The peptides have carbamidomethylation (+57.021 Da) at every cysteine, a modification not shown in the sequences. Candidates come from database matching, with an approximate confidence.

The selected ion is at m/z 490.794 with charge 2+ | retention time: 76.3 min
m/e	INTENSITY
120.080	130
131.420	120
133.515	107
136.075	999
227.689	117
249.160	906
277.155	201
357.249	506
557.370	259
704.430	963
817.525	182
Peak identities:
- F immonium, 120.080
- Y immonium, 136.075
- a2, 249.160
- b2, 277.155
- y3, 357.249
- y5, 557.370
- y6, 704.430
- y7, 817.525
Putative IDs:
1. YLFSLPIK | 0.99
Molecular formula: C50H77N9O11 | Monoisotopic mass: 979.5743 Da | Bonds covered: 4 of 7 | From protein: Small ribosomal subunit protein uS5 (RPS2, P15880) | Location: 82-89

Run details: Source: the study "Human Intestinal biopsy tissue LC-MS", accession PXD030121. Sample species: Homo sapiens. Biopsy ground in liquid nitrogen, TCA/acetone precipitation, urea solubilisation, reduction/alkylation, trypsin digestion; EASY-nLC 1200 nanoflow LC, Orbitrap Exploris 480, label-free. Conditions of this sample: material: colon biopsy tissue; clinical group: severe ulcerative colitis; treatment: none (no infliximab history). Digestion was done with trypsin. Fragment spectra were generated by HCD and measured on Orbitrap Exploris 480.